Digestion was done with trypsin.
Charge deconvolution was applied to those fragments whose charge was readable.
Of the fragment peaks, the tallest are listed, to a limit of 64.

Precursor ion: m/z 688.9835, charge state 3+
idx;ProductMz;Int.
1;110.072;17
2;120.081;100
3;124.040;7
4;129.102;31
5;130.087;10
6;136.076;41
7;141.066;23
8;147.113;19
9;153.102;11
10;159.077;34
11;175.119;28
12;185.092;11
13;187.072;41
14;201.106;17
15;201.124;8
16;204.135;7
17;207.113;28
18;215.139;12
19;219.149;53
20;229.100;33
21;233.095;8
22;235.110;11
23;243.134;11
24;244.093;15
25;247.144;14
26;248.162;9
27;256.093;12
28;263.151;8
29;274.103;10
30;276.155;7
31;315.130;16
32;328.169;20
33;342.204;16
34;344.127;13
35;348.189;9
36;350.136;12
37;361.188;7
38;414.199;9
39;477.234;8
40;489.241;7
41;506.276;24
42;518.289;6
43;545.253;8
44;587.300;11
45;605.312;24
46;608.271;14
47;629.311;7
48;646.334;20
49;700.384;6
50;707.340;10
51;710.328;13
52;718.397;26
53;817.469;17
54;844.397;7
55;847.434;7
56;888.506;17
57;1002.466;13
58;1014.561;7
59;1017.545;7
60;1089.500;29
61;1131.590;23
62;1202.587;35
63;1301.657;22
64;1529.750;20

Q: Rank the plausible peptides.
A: GESFDPMVLSGTHVMEGSGK
Estimated confidence: 99%

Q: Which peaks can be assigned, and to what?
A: y1 147.113 | y2 204.135 | y4 348.189 | y5 477.234 | y6 608.271 | y7 707.340 | y8 844.397 | y10 1002.466 | y11 1089.500 | y11^2 545.253 | y12 1202.587 | y13 1301.657 | y15 1529.750 | b2 187.072 | b3 274.103 | y1-18 129.102 | y1-17 130.087 | b3-18 256.093 | a2 159.077 | int PMV 328.169 | int DPM 344.127 | int SFD 350.136 | imm. H 110.072 | imm. F 120.081

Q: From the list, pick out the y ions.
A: y1, y2, y4, y5, y6, y7, y8, y10, y11, y12, y13 and y15.

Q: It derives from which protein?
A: Calcium-transporting ATPase (LOC118280605, A0A9R0DYN2, Spodoptera frugiperda), residues 378 to 397 (shared; other genes: 2).